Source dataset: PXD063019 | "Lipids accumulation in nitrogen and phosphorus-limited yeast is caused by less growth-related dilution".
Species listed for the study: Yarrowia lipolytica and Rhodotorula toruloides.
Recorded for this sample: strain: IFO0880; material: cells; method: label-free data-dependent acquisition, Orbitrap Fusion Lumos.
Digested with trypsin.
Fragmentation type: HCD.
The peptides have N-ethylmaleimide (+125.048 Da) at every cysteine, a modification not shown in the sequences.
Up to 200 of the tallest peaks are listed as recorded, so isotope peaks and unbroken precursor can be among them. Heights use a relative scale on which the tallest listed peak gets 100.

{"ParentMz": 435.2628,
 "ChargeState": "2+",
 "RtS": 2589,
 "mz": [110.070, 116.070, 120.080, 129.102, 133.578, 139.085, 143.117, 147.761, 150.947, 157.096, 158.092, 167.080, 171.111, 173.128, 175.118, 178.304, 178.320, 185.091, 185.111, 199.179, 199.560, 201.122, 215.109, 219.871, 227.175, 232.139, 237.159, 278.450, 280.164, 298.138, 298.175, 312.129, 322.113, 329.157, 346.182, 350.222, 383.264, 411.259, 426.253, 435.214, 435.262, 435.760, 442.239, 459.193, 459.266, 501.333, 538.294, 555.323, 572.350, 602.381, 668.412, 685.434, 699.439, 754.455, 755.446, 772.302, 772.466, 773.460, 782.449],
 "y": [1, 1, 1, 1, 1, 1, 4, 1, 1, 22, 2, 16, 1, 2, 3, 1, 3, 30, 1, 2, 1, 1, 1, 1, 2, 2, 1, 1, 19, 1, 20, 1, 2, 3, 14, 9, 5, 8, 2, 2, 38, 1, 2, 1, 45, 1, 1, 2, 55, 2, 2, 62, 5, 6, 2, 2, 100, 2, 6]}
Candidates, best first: {"PSLLINGR": "99%"}
Elemental formula: C38H68N12O11
Theoretical neutral mass: 868.5131 Da
Precursor error: -2.3 ppm
Explained intensity: 89%
Bonds covered: 7 of 7
Order taken from the database: none
What each peak is: 175.118: y1, 232.139: y2, 346.182: y3, 459.266: y4, 572.350: y5, 685.434: y6, 772.466: y7, 185.091: b2, 298.175: b3, 411.259: b4, 158.092: y1-NH3, 329.157: y3-NH3, 442.239: y4-NH3, 555.323: y5-NH3, 668.412: y6-NH3, 754.455: y7-H2O, 167.080: b2-H2O, 280.164: b3-H2O, 157.096: a2, 383.264: a4, 426.253: prec-H2O^2, 435.262: prec^2, 173.128: int SL-CO, 199.179: int LL-CO, 201.122: int SL, 227.175: int LL, 435.760: prec^2 M+1